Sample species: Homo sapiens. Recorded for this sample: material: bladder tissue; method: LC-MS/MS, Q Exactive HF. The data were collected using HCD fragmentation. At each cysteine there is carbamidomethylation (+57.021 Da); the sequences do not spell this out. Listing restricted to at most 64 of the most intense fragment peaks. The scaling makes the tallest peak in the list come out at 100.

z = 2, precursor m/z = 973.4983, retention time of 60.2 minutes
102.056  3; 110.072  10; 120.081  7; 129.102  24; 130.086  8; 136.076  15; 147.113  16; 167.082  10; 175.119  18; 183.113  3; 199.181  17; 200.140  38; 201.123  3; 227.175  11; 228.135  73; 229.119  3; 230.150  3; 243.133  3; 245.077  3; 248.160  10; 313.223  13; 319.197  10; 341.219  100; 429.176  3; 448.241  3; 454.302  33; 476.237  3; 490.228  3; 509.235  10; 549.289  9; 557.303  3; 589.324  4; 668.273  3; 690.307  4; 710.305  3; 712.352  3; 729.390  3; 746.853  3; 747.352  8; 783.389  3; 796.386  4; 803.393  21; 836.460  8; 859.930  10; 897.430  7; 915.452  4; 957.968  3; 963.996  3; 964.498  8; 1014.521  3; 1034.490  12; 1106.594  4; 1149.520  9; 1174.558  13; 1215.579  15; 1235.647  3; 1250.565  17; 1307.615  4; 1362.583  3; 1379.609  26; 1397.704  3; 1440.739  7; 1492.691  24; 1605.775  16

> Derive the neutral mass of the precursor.
(m/z − 1.00728) × 2 = 1944.982 Da.

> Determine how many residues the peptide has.
Length: 17 residues.

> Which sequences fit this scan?
1) NLIIIETDHNAYTEATK	confident

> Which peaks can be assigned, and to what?
* 102.056 = imm E
* 110.072 = imm H
* 129.102 = y1-18
* 130.086 = y1-17
* 136.076 = imm Y
* 147.113 = y1
* 199.181 = internal LI-28
* 200.140 = a2
* 227.175 = internal LI
* 228.135 = b2
* 230.150 = y2-18
* 243.133 = internal IE
* 248.160 = y2
* 313.223 = a3
* 319.197 = y3
* 341.219 = b3
* 448.241 = y4
* 454.302 = b4
* 509.235 = y9-17^2
* 549.289 = y5
* 690.307 = y12^2
* 712.352 = y6
* 746.853 = y13^2
* 783.389 = y7
* 803.393 = y14^2
* 859.930 = y15^2
* 897.430 = y8
* 964.498 = parent-18^2
* 1034.490 = y9
* 1149.520 = y10
* 1250.565 = y11
* 1362.583 = y12-17
* 1379.609 = y12
* 1397.704 = b12
* 1492.691 = y13
* 1605.775 = y14

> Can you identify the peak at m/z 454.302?
The identity of the m/z 454.302 peak is b4: the first 4 residues (NLII), charge 1+.

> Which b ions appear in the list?
b2, b3, b4 and b12.

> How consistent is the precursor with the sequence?
The calculated value is m/z 973.4969, and the resulting error is +1.4 ppm.